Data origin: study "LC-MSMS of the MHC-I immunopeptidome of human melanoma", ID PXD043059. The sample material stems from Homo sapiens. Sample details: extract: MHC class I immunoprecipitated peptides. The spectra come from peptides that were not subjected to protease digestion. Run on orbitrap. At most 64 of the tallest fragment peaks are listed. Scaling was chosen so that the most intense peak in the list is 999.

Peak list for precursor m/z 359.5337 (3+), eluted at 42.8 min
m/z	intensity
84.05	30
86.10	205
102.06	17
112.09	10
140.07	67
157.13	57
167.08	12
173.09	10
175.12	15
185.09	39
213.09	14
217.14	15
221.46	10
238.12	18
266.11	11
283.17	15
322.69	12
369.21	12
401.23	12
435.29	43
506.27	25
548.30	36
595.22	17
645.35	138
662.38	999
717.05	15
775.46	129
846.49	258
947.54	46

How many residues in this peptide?
Residues: 9.

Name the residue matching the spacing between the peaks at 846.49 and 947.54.
The difference is 101.05, which corresponds to threonine (T), residue mass 101.05.

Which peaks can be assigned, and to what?
ion	m/z
E-H2O immonium	84.05
L/I immonium	86.10
a(1)	102.06
R-NH3 immonium	112.09
TA internal	173.09
y(1)	175.12
b(2)-H2O	213.09
y(4)++	283.17
y(5)-H2O++	322.69
y(3)-NH3	401.23
y(4)-NH3	548.30
y(5)-NH3	645.35
y(5)	662.38
y(6)	775.46
y(7)	846.49
y(8)	947.54

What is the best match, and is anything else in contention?
  ETAIPFRSR, 0.99